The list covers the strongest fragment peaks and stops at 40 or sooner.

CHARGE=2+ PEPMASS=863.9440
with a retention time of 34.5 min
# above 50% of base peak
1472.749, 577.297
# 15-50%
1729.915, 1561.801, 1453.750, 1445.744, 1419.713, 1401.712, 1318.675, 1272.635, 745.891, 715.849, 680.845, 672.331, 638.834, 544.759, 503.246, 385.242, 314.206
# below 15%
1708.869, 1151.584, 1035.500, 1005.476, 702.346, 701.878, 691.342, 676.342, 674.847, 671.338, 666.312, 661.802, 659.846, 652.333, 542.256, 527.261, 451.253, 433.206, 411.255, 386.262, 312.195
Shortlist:
  TVLAPTSAHGTNPATAAF - probable, 90%
Molecular formula: C76H119N21O25 | Intensity explained: 51% | Bond coverage: 8 of 17 | Species: Caulobacter vibrioides | Observed mass: 1725.873 Da | Peptide ends: one end was not made by the enzyme | Order not shown by the fragments: T1-L3, P5-T11, P13-A14
Assigned peaks:
577.297 y6+
691.342 y7+
314.206 b3+
385.242 b4+
1318.675 b14+
659.846 b14++
1419.713 b15+
745.891 b16++
1561.801 b17+
1401.712 b15-H2O+
1472.749 b16-H2O+

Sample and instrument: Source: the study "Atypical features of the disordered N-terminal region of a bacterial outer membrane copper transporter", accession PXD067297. This one is from Caulobacter vibrioides NA1000. Recorded for this sample: strain: NA1000; medium: PYE. Peptides were produced with trypsin as the protease. The measurements were made on timsTOF Pro.